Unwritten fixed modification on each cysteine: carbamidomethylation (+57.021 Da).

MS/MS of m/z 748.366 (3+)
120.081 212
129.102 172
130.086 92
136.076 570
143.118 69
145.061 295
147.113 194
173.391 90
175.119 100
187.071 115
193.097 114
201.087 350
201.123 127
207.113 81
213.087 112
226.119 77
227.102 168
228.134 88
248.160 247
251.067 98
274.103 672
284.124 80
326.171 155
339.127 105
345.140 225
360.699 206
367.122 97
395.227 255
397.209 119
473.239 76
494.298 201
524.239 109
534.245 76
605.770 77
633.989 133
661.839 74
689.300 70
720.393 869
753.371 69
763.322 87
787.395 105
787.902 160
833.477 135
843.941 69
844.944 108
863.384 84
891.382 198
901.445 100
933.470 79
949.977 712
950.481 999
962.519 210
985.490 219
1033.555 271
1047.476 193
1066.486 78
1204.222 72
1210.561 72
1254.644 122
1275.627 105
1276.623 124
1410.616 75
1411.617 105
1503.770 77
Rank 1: unassigned

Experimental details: Experimental condition: organism: human gut microbiota; material: fecal microbes (stool). Digestion: trypsin. The instrument was Orbitrap Fusion, and the fragmentation method was HCD.